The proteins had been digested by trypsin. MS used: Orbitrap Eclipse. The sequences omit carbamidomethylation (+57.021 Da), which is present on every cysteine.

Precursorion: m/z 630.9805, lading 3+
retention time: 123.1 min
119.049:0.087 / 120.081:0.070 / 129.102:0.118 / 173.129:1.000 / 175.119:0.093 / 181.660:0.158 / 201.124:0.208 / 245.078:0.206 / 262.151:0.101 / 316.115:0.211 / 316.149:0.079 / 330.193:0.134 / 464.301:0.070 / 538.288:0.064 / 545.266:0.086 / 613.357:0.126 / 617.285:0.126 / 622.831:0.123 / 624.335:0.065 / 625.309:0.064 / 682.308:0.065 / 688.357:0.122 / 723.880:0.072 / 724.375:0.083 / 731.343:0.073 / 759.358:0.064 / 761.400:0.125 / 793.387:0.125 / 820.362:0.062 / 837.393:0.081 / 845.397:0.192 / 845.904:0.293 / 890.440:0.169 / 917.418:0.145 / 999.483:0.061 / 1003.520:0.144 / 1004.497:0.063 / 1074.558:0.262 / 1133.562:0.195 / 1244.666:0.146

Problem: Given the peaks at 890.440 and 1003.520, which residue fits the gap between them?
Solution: The gap comes to 113.080. The residue that fits is leucine or isoleucine (L/I), residue mass 113.084.

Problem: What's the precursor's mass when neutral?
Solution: 1889.920 Da, found by subtracting 1.00728 from the m/z and multiplying the difference by 3.

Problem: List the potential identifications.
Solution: SIDEAMGLAIEHSYQVK (prob. 99%)

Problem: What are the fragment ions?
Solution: y1-18 129.102, a2 173.129, b2 201.124, int. DE 245.078, int. DEA 316.115, b3 316.149, y11^2 622.831, y5 624.335, prec-17^3 625.309, y12^2 688.357, y13^2 723.880, y13^2 13C 724.375, b14^2 759.358, y6 761.400, y15-17^2 837.393, y15^2 845.904, y7 890.440, y8 1003.520, y9 1074.558, y11 1244.666

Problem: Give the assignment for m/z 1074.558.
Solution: At m/z 1074.558: y9, corresponding to the last 9 residues (AIEHSYQVK), charge 1+.

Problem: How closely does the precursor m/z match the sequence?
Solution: The computed m/z is 630.9804; the error is therefore +0.2 ppm.